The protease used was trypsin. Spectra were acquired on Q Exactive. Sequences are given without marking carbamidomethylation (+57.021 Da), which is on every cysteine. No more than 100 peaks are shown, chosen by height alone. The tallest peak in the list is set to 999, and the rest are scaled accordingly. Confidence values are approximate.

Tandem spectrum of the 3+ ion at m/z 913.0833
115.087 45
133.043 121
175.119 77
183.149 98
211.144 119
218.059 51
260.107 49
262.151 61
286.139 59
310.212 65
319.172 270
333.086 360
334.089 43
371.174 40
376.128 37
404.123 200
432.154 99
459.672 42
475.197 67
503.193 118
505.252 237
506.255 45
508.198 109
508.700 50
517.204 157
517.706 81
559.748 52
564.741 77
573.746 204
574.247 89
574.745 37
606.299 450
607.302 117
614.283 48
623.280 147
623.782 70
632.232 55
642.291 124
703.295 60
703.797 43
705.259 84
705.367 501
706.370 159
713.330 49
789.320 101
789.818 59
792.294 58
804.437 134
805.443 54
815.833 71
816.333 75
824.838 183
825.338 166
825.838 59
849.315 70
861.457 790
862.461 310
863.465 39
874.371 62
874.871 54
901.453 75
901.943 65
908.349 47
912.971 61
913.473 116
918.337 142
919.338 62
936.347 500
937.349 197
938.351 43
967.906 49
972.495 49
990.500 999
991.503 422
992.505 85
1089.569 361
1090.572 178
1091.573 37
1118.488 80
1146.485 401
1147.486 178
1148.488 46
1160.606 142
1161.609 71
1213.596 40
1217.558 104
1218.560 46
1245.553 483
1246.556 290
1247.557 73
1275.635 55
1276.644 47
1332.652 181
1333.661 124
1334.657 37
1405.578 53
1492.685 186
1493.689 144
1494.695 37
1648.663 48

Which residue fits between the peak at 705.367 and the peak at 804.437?
The gap amounts to 99.070; the matching residue is valine (V) at residue mass 99.068.

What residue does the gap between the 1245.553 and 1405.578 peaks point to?
The step is 160.025; cysteine (C) with carbamidomethylation has residue mass 160.031 and matches it.

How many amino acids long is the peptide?
The peptide has 26 residues.

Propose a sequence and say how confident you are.
DTCRGDSGSPLVCGDAVEGVVTWGSR - near certain, 99%

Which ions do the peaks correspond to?
990.500 y9, 861.457 y8, 705.367 y6, 936.347 b9, 1245.553 b12, 606.299 y5, 991.503 y9 M+1, 1146.485 b11, 1089.569 y10, 333.086 int CGD, 862.461 y8 M+1, 1246.556 b12 M+1, 319.172 y3, 505.252 y4, 573.746 b11++, 404.123 int CGDA, 937.349 b9 M+1, 1492.685 y14, 824.838 b16++, 1332.652 y13, 1090.572 y10 M+1, 1147.486 b11 M+1, 825.338 b16++ M+1, 706.370 y6 M+1, 517.204 b10++, 623.280 b12++, 1493.689 y14 M+1, 918.337 b9-H2O, 1160.606 y11, 804.437 y7, 642.291 int PLVCGD, 1333.661 y13 M+1, 133.043 Imm-C(cam), 211.144 int PL, 607.302 y5 M+1, 508.198 b10-H2O++, 1217.558 a12, 789.320 b15++, 432.154 int VCGD, 183.149 int PL-CO, 574.247 b11++ M+1, 992.505 y9 M+2, 705.259 b6, 517.706 b10++ M+1, 1118.488 a11, 175.119 y1, 564.741 b11-H2O++, 816.333 b16-H2O++ M+1, 901.453 y17++, 1247.557 b12 M+2, 815.833 b16-H2O++, 1161.609 y11 M+1, 623.782 b12++ M+1, 849.315 b8, 310.212 int PLV, 919.338 b9-H2O M+1, 874.371 b17++, 262.151 y2, 703.295 b13++, 286.139 int DAV, 825.838 b16++ M+2, 789.818 b15++ M+1, 792.294 b7, 1275.635 y12, 874.871 b17++ M+1, 805.443 y7 M+1, 1405.578 b13, 218.059 int CG, 508.700 b10-H2O++ M+1, 260.107 int VC, 972.495 y9-H2O, 1648.663 b16, 908.349 a9, 1276.644 y12 M+1, 1218.560 a12 M+1, 1148.488 b11 M+2, 506.255 y4 M+1, 938.351 b9 M+2, 334.089 int CGD M+1, 703.797 b13++ M+1, 459.672 b9-H2O++, 863.465 y8 M+2, 1091.573 y10 M+2, 1494.695 y14 M+2, 1334.657 y13 M+2, 574.745 b11++ M+2

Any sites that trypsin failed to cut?
1 left uncut: after R4.

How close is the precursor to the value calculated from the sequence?
Calc. m/z 913.0817, error +1.8 ppm.